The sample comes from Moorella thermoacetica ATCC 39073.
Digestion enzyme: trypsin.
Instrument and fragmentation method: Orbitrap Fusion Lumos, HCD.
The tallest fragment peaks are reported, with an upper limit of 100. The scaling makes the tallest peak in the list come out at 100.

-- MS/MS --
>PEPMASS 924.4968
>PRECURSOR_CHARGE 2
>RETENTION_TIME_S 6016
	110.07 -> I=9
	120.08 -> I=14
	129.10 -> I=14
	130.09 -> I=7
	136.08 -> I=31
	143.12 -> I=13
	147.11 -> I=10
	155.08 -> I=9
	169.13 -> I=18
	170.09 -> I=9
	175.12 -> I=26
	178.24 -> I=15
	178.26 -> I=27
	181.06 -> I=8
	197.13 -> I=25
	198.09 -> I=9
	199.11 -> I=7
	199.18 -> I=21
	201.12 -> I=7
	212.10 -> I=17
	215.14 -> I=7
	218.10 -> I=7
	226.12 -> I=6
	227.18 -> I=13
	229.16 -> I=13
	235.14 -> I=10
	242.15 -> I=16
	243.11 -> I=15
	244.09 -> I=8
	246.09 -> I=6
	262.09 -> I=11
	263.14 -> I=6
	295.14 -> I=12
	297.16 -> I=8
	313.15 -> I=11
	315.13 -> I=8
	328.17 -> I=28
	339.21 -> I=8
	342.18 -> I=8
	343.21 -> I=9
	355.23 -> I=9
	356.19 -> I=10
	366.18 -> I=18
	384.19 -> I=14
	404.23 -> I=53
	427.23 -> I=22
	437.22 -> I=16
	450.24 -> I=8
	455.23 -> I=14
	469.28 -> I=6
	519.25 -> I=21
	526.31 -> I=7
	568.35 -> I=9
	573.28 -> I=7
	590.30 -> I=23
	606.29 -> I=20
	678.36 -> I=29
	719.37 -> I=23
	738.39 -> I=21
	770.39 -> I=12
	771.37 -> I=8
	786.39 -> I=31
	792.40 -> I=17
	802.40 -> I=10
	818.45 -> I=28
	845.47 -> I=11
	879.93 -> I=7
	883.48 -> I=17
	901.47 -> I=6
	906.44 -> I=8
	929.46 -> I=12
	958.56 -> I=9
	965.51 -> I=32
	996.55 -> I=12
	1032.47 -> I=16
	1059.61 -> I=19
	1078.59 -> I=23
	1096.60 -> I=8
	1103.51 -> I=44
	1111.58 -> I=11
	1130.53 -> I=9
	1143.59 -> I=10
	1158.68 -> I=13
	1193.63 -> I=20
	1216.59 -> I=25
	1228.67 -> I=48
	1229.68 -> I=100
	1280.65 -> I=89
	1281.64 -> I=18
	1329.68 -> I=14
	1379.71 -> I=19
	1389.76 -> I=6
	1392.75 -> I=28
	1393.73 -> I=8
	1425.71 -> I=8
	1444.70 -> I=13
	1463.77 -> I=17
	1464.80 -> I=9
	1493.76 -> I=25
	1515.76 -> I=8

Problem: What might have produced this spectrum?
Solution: IIQNVSDLFVISDASAR (prob. 99%)

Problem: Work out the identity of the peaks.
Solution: 175.12 [y1], 404.23 [y4], 519.25 [y5], 606.29 [y6], 719.37 [y7], 818.45 [y8], 965.51 [y9], 1078.59 [y10], 1193.63 [y11], 1280.65 [y12], 1379.71 [y13], 1493.76 [y14], 227.18 [b2], 355.23 [b3], 469.28 [b4], 568.35 [b5], 770.39 [b7], 883.48 [b8], 738.39 [y14-H2O++], 802.40 [y15-H2O++], 199.18 [a2], 342.18 [int QNV], 356.19 [int IQN], 120.08 [Imm-F]

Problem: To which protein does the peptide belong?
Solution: Cobyrinic acid a,c-diamide synthase (Moth_1199, Q2RJ76), residues 144 to 160 (other genes whose proteins hold it: 2).